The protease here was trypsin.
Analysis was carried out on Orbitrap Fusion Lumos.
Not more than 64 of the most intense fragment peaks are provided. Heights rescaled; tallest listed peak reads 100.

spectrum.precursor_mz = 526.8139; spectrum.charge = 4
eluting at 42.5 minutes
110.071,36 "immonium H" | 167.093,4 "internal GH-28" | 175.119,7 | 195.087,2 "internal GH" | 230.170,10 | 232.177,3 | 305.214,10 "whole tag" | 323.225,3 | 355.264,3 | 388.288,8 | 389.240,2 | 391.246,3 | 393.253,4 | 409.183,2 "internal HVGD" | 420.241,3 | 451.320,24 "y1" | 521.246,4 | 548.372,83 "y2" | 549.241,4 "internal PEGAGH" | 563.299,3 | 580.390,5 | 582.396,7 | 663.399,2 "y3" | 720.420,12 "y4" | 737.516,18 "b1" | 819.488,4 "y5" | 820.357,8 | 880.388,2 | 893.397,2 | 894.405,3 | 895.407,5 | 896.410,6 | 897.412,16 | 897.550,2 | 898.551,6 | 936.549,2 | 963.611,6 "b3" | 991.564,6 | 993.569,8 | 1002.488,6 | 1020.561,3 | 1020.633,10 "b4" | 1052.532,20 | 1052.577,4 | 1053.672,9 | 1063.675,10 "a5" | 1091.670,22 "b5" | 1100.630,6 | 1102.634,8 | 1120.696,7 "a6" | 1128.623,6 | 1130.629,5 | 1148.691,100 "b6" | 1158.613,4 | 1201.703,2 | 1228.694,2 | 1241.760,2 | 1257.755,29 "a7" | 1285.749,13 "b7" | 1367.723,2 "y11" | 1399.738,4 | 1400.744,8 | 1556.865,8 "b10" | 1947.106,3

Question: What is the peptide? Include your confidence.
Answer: [TMTpro]-K[TMTpro]PEGAGHVGDPK[TMTpro], probability 99%

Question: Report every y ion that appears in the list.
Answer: y1, y2, y3, y4, y5 and y11.

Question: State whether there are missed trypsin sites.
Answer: No missed sites.